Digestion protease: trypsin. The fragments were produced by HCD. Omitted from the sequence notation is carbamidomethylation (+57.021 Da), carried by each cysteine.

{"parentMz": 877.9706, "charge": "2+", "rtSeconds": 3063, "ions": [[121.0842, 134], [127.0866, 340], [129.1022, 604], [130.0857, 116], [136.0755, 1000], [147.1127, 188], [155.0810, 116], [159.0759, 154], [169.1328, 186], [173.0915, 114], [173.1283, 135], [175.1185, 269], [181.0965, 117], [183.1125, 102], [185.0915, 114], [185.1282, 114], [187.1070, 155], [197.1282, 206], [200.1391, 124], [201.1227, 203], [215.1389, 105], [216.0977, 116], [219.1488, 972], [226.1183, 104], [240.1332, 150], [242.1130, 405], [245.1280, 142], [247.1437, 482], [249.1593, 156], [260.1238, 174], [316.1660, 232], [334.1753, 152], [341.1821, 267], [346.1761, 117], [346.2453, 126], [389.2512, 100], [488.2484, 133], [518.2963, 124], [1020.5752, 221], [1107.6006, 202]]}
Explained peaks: -
Putative IDs: no reliable match
Neutral mass: 1753.927 Da